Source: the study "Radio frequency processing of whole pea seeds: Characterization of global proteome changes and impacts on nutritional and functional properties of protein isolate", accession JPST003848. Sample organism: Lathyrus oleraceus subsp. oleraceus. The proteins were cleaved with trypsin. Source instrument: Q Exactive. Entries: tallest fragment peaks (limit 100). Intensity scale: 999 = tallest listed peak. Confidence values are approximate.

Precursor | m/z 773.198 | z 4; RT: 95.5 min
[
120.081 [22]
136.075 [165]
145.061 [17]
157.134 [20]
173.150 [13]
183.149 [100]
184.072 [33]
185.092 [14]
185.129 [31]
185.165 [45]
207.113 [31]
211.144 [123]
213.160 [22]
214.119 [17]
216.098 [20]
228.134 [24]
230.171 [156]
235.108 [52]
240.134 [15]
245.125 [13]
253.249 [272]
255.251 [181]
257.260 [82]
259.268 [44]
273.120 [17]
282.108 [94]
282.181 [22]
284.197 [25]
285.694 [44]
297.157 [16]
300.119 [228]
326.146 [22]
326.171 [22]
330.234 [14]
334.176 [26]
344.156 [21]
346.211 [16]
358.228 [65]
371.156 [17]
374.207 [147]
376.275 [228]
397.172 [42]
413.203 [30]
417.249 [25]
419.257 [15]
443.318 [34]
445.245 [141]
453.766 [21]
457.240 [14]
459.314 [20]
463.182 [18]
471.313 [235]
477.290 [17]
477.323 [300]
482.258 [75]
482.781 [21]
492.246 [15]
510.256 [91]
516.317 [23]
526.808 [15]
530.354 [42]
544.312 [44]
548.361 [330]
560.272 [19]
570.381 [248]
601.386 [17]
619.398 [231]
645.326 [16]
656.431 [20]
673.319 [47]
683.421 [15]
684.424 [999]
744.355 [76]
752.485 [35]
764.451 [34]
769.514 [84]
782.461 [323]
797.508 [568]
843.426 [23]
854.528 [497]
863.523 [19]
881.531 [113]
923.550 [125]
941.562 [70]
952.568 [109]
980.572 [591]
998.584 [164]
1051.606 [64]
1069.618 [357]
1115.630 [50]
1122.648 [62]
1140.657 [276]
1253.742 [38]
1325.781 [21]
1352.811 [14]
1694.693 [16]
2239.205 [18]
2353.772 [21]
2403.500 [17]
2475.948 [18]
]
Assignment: (+229.16)-GAIVNIGSGAAIVIPSDPLYAVYAATK(+229.16)
ID confidence: 99%
Molecular formula: C137[13C]8H235N31[15N]2O40
Source protein: Very-long-chain 3-oxoacyl-CoA reductase 1 (KIW84_052811, A0A9D4WR45)
Protein's organism: Pisum sativum
Observed mass: 3088.763 Da
Residues the ladder does not order: G1-A2, I14-L19
Peak annotations: y1+ 376.275, y2+ 477.323, y3+ 548.361, y4+ 619.398, y5+ 782.461, y6+ 881.531, y7+ 952.568, y8+ 1115.630, b2+ 358.228, b3+ 471.313, b4+ 570.381, b5+ 684.424, b6+ 797.508, b7+ 854.528, b8+ 941.562, b9+ 998.584, b10+ 1069.618, b11+ 1140.657, b12+ 1253.742, b13+ 1352.811, y2-H2O+ 459.314, y3-H2O+ 530.354, y4-H2O+ 601.386, y5-H2O+ 764.451, y6-H2O+ 863.523, b8-H2O+ 923.550, b9-H2O+ 980.572, b10-H2O+ 1051.606, b11-H2O+ 1122.648, a2+ 330.234, a3+ 443.318, a5+ 656.431, a6+ 769.514, int(GS) 145.061, int(AI-CO) 157.134, int(IP-CO) 183.149, int(PS) 185.092, int(AI) 185.129, int(IV-CO) 185.165, int(YA-CO) 207.113, int(IP) 211.144, int(IV) 213.160, int(VN) 214.119, int(SGA) 216.098, int(NI) 228.134, int(YA) 235.108, int(GSGA) 273.120, int(PSD-H2O) 282.108, int(AIV) 284.197, int(PSD) 300.119, int(DPL) 326.171, int(YAV) 334.176, int(PLY) 374.207, int(PSDP) 397.172, int(IPSD) 413.203, int(PLYA) 445.245, int(PSDPL) 510.256, int(PLYAV) 544.312, int(PSDPLY) 673.319, immonium Y 136.075, whole tag 230.171